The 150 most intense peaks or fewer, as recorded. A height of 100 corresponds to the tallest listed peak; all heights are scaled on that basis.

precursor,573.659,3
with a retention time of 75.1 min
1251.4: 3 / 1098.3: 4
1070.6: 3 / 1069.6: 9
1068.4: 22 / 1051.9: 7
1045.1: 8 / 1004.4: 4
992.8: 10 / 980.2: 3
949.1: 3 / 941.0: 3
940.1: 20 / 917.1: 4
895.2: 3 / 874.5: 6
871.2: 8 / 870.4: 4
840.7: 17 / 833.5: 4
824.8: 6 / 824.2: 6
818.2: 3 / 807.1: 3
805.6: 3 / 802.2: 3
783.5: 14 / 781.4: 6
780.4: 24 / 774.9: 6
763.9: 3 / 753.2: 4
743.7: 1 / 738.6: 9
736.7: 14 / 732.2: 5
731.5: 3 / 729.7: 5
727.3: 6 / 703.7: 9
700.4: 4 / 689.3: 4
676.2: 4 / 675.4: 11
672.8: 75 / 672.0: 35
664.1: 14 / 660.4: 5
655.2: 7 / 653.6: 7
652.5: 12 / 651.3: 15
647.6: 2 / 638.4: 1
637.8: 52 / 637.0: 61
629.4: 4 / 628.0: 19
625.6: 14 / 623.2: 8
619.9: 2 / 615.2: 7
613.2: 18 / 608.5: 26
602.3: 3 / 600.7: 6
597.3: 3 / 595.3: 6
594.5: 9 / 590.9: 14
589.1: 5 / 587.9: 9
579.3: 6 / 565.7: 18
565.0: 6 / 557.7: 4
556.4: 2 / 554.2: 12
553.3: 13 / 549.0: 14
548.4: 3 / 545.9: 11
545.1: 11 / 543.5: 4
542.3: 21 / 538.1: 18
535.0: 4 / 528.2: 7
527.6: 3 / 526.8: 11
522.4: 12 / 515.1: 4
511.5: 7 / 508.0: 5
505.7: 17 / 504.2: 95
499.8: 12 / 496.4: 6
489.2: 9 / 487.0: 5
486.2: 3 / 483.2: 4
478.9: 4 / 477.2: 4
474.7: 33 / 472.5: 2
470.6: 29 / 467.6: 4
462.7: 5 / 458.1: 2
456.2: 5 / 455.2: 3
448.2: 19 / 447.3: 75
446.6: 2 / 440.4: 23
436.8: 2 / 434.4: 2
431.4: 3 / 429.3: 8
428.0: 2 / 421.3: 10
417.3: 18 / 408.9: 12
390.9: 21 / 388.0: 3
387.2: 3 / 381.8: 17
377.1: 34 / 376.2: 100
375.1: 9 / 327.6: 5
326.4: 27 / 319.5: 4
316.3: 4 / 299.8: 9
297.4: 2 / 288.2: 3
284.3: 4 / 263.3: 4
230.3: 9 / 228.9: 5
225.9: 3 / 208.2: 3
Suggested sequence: SVQNLANLVEFGAK[+229.1629] 99%
Modifications: a TMT 6/10/11-plex tag on K14
Elemental formula: C74[13C]4H128N19[15N]O23
Calculated monoisotopic mass: 1717.9566 Da
Cleavages seen: 9 of 13
Residues whose order the peaks leave open: S1-L5
Interpreted peaks: 326.4 [y(4)++] | 376.2 [y(1)] | 377.1 [y(1) 13C] | 390.9 [y(5)++] | 440.4 [y(6)++] | 447.3 [y(2)] | 448.2 [y(2) 13C] | 470.6 [b(9)++] | 504.2 [y(3)] | 542.3 [b(5)] | 543.5 [b(5) 13C] | 608.5 [b(11)++] | 613.2 [b(6)] | 637.0 [b(12)++] | 651.3 [y(4)] | 672.8 [b(13)++] | 727.3 [b(7)] | 780.4 [y(5)] | 781.4 [y(5) 13C] | 1068.4 [b(10)] | 1069.6 [b(10) 13C]

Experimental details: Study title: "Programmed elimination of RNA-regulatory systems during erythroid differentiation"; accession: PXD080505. The study's record names Homo sapiens and Mus musculus. The sample: material: sorted blood reticulocytes; method: TMT multiplexed, SPS-MS3 with FAIMS; fraction: BPRP fraction 07. Enzymatic digestion was performed using trypsin. These are CID spectra. Expect fragment mass errors of up to 0.5 m/z.